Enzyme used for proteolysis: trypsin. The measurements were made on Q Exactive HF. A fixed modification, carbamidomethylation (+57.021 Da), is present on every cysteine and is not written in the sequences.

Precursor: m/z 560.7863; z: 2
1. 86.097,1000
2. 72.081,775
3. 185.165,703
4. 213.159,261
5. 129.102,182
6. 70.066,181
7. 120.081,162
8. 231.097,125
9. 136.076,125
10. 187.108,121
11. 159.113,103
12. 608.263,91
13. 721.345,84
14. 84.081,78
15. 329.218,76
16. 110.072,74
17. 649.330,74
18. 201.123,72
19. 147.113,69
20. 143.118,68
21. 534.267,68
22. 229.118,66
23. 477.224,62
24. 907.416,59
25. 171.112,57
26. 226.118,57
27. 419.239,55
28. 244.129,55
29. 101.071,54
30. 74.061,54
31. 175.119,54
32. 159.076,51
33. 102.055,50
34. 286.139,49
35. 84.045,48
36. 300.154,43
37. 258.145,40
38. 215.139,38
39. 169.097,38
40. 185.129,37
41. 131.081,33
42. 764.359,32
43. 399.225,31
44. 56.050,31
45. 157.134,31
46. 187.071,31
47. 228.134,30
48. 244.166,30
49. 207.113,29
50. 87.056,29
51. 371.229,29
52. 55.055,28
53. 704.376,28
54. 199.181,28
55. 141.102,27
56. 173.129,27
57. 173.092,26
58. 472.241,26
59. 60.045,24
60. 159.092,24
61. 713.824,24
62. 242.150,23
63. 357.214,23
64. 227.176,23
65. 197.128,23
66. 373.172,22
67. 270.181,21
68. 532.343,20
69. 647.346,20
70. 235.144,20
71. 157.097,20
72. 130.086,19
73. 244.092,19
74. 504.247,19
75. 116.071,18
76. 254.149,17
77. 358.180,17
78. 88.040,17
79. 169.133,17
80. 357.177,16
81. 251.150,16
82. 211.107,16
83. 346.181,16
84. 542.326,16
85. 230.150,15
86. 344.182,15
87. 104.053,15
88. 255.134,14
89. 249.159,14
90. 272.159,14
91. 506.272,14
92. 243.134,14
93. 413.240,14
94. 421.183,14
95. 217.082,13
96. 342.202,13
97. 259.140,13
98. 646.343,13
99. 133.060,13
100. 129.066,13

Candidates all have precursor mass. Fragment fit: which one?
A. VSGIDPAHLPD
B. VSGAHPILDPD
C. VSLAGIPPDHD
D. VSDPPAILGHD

Best fit: A
Matches (b and y ions) = 8 for A, 3 for B, 2 for C and 1 for D.

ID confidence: 0.99
Ion assignments: Imm-S = 60.045, Imm-P = 70.066, Imm-V = 72.081, Imm-L/I = 86.097, Imm-D = 88.040, Imm-H = 110.072, int(GI-CO) = 143.118, a2+ = 159.113, b2-H2O+ = 169.097, int(GI) = 171.112, b2+ = 187.108, int(ID-CO) = 201.123, b3-H2O+ = 226.118, int(ID) = 229.118, y2+ = 231.097, b3+ = 244.129, int(HL) = 251.150, int(SGI) = 258.145, int(GID) = 286.139, a4+ = 329.218, y3+ = 344.182, b4+ = 357.214, int(SGID) = 373.172, int(PAHL) = 419.239, int(DPAH) = 421.183, b5+ = 472.241, y5-H2O+ = 534.267, y6+ = 649.330, y7+ = 764.359